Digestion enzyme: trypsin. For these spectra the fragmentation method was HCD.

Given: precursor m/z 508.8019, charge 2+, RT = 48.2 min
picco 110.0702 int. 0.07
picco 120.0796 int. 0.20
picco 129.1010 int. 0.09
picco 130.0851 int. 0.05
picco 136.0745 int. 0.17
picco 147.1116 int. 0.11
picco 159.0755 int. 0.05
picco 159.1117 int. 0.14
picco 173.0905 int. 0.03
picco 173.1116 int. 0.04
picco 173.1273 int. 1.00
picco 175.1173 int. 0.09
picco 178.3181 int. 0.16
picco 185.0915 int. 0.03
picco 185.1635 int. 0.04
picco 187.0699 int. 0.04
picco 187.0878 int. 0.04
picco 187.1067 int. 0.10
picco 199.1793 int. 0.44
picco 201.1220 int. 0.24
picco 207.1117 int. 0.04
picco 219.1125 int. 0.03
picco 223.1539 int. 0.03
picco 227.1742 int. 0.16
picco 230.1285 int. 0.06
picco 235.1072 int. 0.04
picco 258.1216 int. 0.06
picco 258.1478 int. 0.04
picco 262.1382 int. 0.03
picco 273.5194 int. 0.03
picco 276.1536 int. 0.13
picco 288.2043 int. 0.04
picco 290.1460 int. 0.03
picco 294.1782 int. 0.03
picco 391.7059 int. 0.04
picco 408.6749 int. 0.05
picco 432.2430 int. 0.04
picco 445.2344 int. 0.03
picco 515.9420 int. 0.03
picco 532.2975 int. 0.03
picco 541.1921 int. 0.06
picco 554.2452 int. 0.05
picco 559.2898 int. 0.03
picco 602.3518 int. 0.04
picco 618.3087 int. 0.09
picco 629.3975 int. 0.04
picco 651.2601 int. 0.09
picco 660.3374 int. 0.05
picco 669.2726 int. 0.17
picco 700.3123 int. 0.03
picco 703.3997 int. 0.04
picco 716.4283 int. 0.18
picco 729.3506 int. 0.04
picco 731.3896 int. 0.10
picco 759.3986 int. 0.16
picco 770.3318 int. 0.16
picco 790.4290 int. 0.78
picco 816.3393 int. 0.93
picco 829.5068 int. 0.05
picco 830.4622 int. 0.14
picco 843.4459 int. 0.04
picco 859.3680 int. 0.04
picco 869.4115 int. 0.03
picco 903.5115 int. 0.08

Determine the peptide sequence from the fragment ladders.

Precursor neutral mass is 1015.589 Da (m/z 508.8019, charge state 2+).

y ions, from the C-terminus, starting at water plus a proton (19.018):
y1 147.1116: +128.0938 = K
y2 262.1382: +115.0266 = D
y4 432.2430: +170.1048 = a mass that would fit A + V, or G + L/I
y6 602.3518: +170.1088 = a mass that would fit A + V, or G + L/I
y7 703.3997: +101.0479 = T
y8 790.4290: +87.0293 = S
y9 903.5115: +113.0825 = L/I
Taking the last y ion from MH+ leaves 113.09 = L/I

Reading, N- to C-terminus: LLST<170.1088><170.1048>DK (unresolved stretches are given as masses). Read L as L or I.

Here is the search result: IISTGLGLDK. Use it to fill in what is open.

The gap of 170.1088 is GL, calculated 170.106.
The gap of 170.1048 is GL, calculated 170.106.
The peptide's calculated mass is 1015.591 Da.

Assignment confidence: 0.99
Peak identities:
y8: 790.43
a2: 199.18
b2: 227.17
y1: 147.11
y1-H2O: 129.10
y9: 903.51
y1-NH3: 130.09
y7: 703.40
y6: 602.35
y4: 432.24
y2: 262.14